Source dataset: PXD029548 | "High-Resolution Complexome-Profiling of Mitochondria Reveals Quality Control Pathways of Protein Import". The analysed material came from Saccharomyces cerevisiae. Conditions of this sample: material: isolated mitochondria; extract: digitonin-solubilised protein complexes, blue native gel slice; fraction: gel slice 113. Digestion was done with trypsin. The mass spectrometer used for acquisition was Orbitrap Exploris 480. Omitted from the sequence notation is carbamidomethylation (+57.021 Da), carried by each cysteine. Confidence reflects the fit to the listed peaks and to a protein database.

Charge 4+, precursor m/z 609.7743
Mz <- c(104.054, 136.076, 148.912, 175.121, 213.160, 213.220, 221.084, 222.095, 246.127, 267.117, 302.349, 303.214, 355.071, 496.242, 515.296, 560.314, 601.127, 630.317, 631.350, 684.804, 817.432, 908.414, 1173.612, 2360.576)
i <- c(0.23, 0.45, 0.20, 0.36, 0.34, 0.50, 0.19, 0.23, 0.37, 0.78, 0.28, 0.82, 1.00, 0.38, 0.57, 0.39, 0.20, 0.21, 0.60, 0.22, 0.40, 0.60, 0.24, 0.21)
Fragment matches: 104.054 Imm-M; 136.076 Imm-Y; 175.121 y1; 267.117 a2; 303.214 y2; 496.242 y16⁴⁺; 515.296 y4; 630.317 y5
Sequences that fit:
  MYCIEDTHLTQNYHDPDKR - 60%
  something else - 40%
Observed mass: 2435.068 Da